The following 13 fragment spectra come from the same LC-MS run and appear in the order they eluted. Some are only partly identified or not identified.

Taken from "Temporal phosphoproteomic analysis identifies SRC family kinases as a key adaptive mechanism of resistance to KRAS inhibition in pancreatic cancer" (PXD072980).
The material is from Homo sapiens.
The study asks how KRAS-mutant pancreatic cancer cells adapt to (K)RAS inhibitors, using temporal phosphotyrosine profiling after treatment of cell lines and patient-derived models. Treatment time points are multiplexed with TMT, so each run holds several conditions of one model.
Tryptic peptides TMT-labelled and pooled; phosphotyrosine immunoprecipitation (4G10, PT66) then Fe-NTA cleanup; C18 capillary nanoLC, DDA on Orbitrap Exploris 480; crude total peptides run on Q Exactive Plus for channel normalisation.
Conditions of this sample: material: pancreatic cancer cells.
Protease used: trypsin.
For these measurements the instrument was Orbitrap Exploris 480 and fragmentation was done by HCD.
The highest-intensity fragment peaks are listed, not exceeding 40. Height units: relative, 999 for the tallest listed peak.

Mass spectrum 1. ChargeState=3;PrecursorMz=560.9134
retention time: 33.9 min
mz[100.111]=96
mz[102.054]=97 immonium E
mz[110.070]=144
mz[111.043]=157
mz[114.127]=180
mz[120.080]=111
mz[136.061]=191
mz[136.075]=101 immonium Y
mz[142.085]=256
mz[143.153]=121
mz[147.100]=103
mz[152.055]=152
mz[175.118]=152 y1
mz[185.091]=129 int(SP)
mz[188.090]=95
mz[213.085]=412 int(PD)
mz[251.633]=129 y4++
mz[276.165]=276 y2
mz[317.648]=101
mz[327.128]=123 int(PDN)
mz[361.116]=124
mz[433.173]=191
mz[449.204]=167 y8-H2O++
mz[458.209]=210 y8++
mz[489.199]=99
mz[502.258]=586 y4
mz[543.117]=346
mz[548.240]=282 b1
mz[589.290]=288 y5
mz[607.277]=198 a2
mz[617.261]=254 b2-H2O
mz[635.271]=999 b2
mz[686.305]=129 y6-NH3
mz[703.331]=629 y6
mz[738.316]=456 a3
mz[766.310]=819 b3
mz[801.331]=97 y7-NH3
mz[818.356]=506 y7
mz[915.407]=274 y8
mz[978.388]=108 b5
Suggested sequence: [TMTpro]-Y[Phospho]SMPDNSPETR
How sure: firm, 99%
Mods: a TMTpro tag on the N-terminus and phosphorylation on Y1
Formula: C61[13C]7H107N16[15N]2O27PS
Intensity explained: 75%
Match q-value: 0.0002
Observed mass: 1679.718 Da

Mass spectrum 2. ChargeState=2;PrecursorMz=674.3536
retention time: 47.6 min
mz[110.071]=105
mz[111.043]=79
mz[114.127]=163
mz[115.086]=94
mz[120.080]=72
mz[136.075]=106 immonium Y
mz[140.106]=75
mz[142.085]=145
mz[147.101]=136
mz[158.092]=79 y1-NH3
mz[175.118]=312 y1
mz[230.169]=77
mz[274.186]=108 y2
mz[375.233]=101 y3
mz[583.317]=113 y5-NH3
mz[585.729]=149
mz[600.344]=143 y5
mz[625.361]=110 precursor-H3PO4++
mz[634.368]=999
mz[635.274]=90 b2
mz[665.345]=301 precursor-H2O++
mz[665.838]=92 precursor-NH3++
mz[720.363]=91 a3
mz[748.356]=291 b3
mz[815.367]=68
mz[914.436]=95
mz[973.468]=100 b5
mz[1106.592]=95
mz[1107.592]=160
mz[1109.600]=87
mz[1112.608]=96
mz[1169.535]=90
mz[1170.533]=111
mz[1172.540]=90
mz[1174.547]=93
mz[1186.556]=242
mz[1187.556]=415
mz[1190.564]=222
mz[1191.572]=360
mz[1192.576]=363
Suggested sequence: [TMTpro]-SY[Phospho]LPQTVR
How sure: firm, 99%
Mods: a TMTpro tag on the N-terminus and phosphorylation on Y2
Formula: C51[13C]7H96N13[15N]2O19P
Intensity explained: 30%
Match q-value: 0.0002
Observed mass: 1346.693 Da

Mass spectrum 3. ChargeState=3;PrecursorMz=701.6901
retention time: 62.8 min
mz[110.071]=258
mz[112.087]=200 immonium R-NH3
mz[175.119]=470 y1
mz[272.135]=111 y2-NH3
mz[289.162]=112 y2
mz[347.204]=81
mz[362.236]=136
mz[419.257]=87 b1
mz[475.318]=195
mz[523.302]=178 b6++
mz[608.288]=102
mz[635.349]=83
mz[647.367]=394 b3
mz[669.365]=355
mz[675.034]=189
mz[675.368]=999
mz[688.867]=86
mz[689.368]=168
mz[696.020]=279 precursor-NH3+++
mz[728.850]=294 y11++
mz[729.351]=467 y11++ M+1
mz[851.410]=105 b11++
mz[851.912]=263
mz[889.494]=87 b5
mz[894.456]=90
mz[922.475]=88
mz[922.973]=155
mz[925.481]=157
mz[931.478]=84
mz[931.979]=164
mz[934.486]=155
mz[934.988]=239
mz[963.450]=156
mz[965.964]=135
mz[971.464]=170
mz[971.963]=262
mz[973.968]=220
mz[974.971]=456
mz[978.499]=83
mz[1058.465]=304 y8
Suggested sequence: [TMTpro]-NLDIERPTY[Phospho]TNLNR
How sure: firm, 98%
Mods: a TMTpro tag on the N-terminus and phosphorylation on Y9
Formula: C81[13C]7H145N24[15N]2O31P
Intensity explained: 36%
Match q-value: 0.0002
Observed mass: 2102.048 Da

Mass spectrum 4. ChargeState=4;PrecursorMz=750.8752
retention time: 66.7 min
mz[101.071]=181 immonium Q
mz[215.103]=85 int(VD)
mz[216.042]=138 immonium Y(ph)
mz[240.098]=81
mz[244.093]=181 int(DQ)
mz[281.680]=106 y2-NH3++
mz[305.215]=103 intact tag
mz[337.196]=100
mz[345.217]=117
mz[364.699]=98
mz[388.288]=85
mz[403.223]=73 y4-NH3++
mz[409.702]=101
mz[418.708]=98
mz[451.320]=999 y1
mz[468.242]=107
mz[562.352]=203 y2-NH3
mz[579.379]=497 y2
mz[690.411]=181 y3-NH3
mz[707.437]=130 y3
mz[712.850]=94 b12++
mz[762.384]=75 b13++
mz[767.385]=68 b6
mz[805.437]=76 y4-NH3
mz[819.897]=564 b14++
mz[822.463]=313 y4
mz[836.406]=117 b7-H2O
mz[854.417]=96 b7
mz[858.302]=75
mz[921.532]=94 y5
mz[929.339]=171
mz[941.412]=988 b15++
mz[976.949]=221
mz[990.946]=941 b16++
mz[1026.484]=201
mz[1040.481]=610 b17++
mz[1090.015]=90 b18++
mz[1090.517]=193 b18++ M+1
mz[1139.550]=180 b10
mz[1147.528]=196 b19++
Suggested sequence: [TMTpro]-SSGSGSSVADERVDY[Phospho]VVVDQQK[TMTpro]
How sure: firm, 99%
Mods: a TMTpro tag on the N-terminus, phosphorylation on Y15 and a TMTpro tag on K22
Formula: C111[13C]14H205N30[15N]4O48P
Intensity explained: 84%
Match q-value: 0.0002
Observed mass: 2999.472 Da

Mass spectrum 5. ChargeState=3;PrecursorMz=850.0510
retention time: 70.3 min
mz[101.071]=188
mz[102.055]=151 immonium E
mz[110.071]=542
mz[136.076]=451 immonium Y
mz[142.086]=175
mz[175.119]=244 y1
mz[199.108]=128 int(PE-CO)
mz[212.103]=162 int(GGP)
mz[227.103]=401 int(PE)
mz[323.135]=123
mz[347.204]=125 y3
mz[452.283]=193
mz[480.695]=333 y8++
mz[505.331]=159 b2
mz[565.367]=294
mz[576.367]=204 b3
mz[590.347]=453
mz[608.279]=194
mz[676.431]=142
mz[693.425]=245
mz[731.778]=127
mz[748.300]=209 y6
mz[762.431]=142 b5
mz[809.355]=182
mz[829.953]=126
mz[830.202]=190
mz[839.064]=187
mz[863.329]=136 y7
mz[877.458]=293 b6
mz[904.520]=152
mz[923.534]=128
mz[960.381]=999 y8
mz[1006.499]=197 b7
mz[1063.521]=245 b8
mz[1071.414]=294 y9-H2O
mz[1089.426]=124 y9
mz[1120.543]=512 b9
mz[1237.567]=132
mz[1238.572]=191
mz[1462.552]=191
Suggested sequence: [TMTpro]-SLAADDEGGPELEPDY[Phospho]GTATR
How sure: firm, 99%
Mods: a TMTpro tag on the N-terminus and phosphorylation on Y16
Formula: C98[13C]7H164N25[15N]2O44P
Intensity explained: 57%
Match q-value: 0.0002
Observed mass: 2547.131 Da

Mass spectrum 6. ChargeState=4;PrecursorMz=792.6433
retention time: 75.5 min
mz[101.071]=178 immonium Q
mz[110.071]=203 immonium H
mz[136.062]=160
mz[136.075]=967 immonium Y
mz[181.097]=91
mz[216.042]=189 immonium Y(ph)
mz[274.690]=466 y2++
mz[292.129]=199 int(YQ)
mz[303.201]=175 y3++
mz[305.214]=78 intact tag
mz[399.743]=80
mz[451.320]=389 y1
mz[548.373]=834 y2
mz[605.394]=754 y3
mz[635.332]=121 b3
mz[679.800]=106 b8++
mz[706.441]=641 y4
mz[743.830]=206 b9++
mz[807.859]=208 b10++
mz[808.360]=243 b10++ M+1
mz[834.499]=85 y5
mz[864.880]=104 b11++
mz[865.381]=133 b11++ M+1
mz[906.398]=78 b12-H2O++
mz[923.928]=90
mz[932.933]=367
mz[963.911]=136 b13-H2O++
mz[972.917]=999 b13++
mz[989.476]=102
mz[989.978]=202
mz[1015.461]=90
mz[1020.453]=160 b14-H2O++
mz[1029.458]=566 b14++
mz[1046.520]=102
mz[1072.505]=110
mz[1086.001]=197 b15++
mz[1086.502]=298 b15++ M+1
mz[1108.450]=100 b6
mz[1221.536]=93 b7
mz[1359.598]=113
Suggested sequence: [TMTpro]-NTDY[Phospho]TELHQQNTDLIYQTGPK[TMTpro]
How sure: firm, 99%
Mods: a TMTpro tag on the N-terminus, phosphorylation on Y4 and a TMTpro tag on K21
Formula: C123[13C]14H214N31[15N]4O48P
Intensity explained: 86%
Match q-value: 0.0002
Observed mass: 3166.544 Da

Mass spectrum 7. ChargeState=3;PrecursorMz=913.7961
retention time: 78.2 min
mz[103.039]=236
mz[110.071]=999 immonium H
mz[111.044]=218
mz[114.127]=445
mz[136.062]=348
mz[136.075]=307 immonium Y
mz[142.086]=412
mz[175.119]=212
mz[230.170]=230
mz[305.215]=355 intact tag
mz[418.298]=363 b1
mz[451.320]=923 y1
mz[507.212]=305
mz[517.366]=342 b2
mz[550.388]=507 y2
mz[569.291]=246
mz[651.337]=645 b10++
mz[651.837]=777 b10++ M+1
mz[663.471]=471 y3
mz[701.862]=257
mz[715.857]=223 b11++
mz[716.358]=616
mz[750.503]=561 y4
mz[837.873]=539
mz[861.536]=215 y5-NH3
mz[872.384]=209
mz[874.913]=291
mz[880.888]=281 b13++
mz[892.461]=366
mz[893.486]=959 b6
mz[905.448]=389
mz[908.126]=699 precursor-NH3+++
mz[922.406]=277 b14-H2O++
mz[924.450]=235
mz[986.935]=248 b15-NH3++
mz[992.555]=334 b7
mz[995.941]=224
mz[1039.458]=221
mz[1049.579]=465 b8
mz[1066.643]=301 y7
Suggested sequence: [TMTpro]-IVSSSDVGHDEY[Phospho]STQSLVK[TMTpro]
How sure: firm, 99%
Mods: a TMTpro tag on the N-terminus, phosphorylation on Y12 and a TMTpro tag on K19
Formula: C103[13C]14H190N25[15N]4O43P
Intensity explained: 63%
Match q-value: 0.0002
Observed mass: 2738.366 Da

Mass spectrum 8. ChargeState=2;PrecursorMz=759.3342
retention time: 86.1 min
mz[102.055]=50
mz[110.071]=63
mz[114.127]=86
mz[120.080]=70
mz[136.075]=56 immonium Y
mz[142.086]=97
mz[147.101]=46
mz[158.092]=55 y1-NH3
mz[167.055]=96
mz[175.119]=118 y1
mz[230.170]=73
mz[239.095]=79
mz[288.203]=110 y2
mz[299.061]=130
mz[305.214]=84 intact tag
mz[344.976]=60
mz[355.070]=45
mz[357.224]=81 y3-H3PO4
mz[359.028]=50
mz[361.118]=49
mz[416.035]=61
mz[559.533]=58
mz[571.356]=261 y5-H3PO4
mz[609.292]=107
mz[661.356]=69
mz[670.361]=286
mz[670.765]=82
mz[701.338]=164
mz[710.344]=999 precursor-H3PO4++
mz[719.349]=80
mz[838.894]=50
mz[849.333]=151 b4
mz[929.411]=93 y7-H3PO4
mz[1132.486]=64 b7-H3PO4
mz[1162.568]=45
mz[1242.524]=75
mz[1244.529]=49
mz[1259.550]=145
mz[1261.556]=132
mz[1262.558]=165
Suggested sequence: [TMTpro]-ADY[Phospho]DTLS[Phospho]LR
How sure: good, 95%
Mods: a TMTpro tag on the N-terminus, phosphorylation on Y3 and phosphorylation on S7
Formula: C53[13C]7H99N13[15N]2O26P2
Intensity explained: 45%
Observed mass: 1516.654 Da

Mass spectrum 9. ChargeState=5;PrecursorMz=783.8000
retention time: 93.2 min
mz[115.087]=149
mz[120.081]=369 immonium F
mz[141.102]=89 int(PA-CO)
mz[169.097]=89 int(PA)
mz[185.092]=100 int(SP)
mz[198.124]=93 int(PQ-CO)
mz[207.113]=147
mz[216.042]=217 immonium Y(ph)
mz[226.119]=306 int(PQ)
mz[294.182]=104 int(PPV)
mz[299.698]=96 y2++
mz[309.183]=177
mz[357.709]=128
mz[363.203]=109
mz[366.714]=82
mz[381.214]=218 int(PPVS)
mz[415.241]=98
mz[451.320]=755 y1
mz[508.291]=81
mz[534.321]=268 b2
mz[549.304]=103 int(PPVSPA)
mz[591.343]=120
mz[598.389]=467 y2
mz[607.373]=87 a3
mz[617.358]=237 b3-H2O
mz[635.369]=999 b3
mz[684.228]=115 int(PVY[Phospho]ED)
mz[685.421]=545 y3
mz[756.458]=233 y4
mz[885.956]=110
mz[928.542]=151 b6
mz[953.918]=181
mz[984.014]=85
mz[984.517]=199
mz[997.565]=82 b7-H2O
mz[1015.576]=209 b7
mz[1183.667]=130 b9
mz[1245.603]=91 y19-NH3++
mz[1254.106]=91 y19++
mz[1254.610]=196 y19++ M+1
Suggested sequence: [TMTpro]-TQTPPVSPAPQPTEERLPSSPVY[Phospho]EDAASFK[TMTpro]
How sure: fair, 65%
Runners-up: [TMTpro]-TQTPPVSPAPQPTEERLPSS[Phospho]PVYEDAASFK[TMTpro] - speculative, 15%
Localization is not certain.
Observed mass: 3913.964 Da

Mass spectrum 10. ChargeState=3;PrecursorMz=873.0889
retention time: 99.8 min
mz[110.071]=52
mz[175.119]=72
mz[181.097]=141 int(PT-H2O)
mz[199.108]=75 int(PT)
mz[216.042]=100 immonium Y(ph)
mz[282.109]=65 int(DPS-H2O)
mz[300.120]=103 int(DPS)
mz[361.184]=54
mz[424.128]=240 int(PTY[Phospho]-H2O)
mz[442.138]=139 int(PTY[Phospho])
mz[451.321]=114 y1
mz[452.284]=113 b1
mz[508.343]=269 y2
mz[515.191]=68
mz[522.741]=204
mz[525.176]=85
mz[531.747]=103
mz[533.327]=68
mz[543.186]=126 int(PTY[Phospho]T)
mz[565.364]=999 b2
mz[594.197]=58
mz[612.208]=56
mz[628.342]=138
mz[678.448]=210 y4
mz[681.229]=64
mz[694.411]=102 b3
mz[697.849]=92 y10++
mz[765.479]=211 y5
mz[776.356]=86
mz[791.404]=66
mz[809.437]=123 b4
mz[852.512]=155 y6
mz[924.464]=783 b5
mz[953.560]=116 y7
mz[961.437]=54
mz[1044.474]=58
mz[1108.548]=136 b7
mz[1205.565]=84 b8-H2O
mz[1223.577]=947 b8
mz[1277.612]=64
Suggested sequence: [TMTpro]-FLEDDPSDPTY[Phospho]TSSLGGK[TMTpro]
How sure: good, 85%
Runners-up: [TMTpro]-FLEDDPSDPT[Phospho]YTSSLGGK[TMTpro] - speculative, 15%
Localization is not certain.
Mods: a TMTpro tag on the N-terminus, phosphorylation on Y11 and a TMTpro tag on K18
Formula: C100[13C]14H176N21[15N]4O42P
Intensity explained: 80%
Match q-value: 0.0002
Observed mass: 2616.245 Da

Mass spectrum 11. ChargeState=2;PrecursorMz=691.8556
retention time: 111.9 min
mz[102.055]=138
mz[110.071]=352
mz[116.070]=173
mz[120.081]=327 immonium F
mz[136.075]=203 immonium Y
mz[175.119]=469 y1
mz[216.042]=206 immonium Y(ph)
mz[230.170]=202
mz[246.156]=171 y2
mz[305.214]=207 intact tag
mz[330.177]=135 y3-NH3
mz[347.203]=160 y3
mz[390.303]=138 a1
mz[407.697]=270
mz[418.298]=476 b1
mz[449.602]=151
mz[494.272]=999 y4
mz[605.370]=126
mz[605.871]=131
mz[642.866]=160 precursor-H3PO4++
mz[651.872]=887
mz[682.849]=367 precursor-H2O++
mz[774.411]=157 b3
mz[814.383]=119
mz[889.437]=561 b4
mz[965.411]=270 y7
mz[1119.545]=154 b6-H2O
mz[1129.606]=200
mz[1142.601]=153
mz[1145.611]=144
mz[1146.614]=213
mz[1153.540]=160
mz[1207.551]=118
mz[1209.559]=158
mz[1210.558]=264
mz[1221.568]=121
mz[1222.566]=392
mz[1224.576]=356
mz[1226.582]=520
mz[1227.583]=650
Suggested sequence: [TMTpro]-ILY[Phospho]DFTAR
How sure: firm, 99%
Mods: a TMTpro tag on the N-terminus and phosphorylation on Y3
Formula: C55[13C]7H97N12[15N]2O19P
Intensity explained: 46%
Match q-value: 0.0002
Observed mass: 1381.697 Da

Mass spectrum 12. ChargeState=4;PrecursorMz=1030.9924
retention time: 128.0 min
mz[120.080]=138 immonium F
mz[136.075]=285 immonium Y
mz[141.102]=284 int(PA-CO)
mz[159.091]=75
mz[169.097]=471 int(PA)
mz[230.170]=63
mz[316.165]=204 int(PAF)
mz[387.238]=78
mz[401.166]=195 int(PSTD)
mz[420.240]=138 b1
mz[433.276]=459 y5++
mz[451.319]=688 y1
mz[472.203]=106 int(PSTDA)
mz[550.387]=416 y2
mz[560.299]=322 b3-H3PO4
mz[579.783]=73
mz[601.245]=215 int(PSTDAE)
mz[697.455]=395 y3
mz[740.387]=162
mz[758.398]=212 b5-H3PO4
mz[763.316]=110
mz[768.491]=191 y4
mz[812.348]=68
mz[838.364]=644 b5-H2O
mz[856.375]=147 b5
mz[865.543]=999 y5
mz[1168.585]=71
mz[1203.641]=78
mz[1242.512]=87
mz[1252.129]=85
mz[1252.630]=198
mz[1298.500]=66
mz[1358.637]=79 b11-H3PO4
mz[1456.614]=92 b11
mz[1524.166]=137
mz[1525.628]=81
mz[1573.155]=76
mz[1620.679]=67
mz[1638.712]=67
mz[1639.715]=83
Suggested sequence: [TMTpro]-DAS[Phospho]PTPSTDAEYPANGSGADRIY[Phospho]DLNIPAFVK[TMTpro]
How sure: tentative, 45%
Runners-up: [TMTpro]-DAS[Phospho]PTPSTDAEY[Phospho]PANGSGADRIYDLNIPAFVK[TMTpro] - speculative, 35%; [TMTpro]-DAS[Phospho]PTPSTDAEYPANGS[Phospho]GADRIYDLNIPAFVK[TMTpro] - speculative, 5%
Localization is not certain.
Observed mass: 4119.940 Da

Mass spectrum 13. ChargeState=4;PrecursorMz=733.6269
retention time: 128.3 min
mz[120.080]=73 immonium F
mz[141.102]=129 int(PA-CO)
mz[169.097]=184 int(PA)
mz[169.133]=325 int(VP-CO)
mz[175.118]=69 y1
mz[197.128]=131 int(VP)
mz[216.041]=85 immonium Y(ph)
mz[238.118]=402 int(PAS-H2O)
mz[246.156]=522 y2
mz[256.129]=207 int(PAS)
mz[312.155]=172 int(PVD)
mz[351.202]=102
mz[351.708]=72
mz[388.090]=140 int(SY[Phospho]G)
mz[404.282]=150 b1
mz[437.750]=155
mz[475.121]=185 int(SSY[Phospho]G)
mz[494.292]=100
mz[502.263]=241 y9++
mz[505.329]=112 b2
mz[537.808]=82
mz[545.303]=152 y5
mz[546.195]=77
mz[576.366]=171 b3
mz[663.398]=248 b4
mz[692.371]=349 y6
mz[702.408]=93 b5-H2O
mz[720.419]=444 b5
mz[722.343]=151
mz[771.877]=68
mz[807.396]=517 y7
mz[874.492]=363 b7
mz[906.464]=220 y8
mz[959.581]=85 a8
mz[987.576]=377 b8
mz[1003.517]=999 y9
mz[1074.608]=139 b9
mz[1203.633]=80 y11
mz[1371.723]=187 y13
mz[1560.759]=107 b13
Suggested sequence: [TMTpro]-VTASGPGLSSY[Phospho]GVPASLPVDFAIDAR
How sure: good, 95%
Mods: a TMTpro tag on the N-terminus and phosphorylation on Y11
Formula: C122[13C]7H205N30[15N]2O43P
Intensity explained: 90%
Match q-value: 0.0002
Observed mass: 2930.478 Da